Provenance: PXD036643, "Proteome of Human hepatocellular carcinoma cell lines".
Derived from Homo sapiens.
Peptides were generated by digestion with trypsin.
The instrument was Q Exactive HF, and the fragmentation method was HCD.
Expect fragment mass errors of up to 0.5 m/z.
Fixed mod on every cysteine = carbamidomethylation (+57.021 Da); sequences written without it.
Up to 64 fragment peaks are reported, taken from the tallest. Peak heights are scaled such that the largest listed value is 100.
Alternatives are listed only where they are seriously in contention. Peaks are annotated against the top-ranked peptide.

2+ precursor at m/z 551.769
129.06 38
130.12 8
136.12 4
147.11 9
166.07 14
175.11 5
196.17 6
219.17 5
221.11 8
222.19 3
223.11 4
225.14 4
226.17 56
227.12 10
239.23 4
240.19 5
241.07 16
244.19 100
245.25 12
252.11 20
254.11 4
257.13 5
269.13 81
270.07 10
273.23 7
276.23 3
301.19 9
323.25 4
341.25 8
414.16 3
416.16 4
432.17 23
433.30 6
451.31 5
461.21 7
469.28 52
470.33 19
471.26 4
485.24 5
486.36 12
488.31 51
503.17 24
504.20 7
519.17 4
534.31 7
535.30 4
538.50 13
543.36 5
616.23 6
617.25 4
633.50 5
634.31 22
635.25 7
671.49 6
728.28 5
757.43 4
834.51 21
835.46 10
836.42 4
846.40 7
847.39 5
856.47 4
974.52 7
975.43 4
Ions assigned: y1 at 147.11; y2 at 244.19; y4 at 469.28; y6 at 671.49; y7 at 834.51; y8^2 at 486.36; b2 at 269.13; b3 at 432.17; b4 at 519.17; b5 at 634.31; y1-H2O at 129.06; y2-H2O at 226.17; y4-H2O at 451.31; b2-NH3 at 252.11; b3-H2O at 414.16; b5-H2O at 616.23; a2 at 241.07; Imm-Y at 136.12; b3 isotope at 433.30; y4 isotope at 470.33; b5 isotope at 635.25; y7 isotope at 835.46
Suggested sequence: MHYSDPKPK (confident)
Modifications: none | Formula: C49H75N13O14S | Matched intensity: 62% | Bonds covered: 7 of 8 | Protein: RNA-binding protein 10 (RBM10, P98175) | Position in protein: 204-212 | Species: Homo sapiens | Neutral mass: 1101.523 Da | Specificity: one end was not made by the enzyme